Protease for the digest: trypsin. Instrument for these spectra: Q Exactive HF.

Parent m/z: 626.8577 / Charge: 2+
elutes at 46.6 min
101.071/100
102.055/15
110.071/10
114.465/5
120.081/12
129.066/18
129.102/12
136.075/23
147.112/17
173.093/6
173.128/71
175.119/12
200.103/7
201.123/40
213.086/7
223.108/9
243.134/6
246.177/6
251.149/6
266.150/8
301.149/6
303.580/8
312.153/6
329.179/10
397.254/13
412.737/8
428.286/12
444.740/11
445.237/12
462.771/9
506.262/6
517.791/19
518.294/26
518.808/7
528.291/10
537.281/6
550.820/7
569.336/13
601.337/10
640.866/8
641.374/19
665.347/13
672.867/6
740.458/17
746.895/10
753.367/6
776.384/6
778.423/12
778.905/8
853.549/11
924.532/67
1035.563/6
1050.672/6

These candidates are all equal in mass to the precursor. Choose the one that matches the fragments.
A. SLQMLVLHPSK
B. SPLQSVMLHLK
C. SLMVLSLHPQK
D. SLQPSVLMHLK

SLQPSVLMHLK, choice D.

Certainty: confident
Peak identities:
101.071 → immonium Q
110.071 → immonium H
129.102 → y1-H2O
147.112 → y1
173.128 → a2
201.123 → b2
251.149 → internal-HL
312.153 → b3-NH3
329.179 → b3
397.254 → y3
462.771 → y8²⁺
517.791 → y9-H2O²⁺
518.294 → y9-NH3²⁺
528.291 → y4
641.374 → y5
740.458 → y6
924.532 → y8
1035.563 → y9-NH3